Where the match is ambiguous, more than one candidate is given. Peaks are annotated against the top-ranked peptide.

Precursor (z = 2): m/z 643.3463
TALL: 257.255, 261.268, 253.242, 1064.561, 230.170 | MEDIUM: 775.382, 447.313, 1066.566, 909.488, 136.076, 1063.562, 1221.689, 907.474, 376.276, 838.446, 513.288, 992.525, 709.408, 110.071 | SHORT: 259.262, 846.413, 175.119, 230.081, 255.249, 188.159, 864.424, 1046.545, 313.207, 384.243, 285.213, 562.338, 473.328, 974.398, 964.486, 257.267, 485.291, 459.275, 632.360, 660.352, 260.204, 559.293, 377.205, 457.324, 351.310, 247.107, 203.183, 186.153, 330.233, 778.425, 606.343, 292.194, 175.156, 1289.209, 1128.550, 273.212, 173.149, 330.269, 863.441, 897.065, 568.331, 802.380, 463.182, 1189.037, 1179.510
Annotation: 376.276 [y1] | 447.313 [y2] | 562.338 [y3] | 709.408 [y4] | 838.446 [y5] | 909.488 [y6] | 377.205 [b1] | 384.243 [b2-CH4SO] | 513.288 [b3-CH4SO] | 660.352 [b4-CH4SO] | 775.382 [b5-CH4SO] | 230.170 [cleaved tag]
Likeliest peptide: [+229.1629]-M[+15.9949]AEFDAK[+229.1629], probable
Formula: C51[13C]8H94N10[15N]2O17S
Share of listed intensity explained: 24%
Bonds covered: 6 of 6
Protein: Elongation factor 1-gamma (MGAL_10B038562, A0A8B6FH66)
Location: 209-215
Observed mass: 1284.678 Da

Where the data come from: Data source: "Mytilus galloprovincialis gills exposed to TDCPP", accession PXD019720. Sample origin: Mytilus galloprovincialis. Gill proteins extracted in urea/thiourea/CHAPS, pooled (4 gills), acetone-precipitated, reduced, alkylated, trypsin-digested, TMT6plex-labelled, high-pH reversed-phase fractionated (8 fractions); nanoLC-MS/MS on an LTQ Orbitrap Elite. Sample details: run type: fraction series; material: gills; mixed conditions: control, solvent control (acetone) and TDCPP 10 µg/L at 7 and 28 days; extract: high pH reversed-phase peptide fraction; fraction: fraction 4. The proteins were cleaved with trypsin. Acquired on LTQ Orbitrap Elite.